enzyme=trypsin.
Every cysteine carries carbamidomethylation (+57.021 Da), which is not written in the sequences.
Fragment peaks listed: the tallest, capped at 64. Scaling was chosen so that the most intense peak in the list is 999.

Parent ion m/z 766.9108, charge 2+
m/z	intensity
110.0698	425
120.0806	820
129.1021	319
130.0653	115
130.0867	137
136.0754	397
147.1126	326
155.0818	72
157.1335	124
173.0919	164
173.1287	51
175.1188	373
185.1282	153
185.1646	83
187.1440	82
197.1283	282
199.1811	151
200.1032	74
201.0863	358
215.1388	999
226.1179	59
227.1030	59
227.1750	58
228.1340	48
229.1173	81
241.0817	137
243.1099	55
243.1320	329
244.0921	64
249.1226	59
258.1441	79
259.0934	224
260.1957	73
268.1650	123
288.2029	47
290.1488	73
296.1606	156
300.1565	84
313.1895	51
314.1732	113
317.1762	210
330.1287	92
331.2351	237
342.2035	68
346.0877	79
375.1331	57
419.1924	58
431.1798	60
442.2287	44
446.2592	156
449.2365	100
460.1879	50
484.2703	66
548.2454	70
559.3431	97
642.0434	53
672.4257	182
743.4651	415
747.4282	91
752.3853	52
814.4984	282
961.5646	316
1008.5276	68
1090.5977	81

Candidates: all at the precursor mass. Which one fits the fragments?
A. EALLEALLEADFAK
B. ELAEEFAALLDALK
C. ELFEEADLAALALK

B

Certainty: high, 99%
Ions assigned:
- 120.08: F immonium
- 129.10: y1-H2O
- 130.09: y1-NH3
- 147.11: y1
- 157.13: internal-LA-CO
- 173.09: internal-AE-CO
- 185.13: internal-LA
- 199.18: internal-LL-CO
- 201.09: internal-AE
- 215.14: a2
- 227.18: internal-LL
- 229.12: internal-LD
- 241.08: internal-EE-H2O
- 243.13: b2
- 259.09: internal-EE
- 260.20: y2
- 290.15: internal-FAA
- 296.16: b3-H2O
- 300.16: internal-LDA
- 314.17: b3
- 330.13: internal-AEE
- 331.24: y3
- 342.20: internal-LLD
- 419.19: internal-EFAA
- 446.26: y4
- 559.34: y5
- 672.43: y6
- 743.47: y7
- 814.50: y8
- 961.56: y9
- 1090.60: y10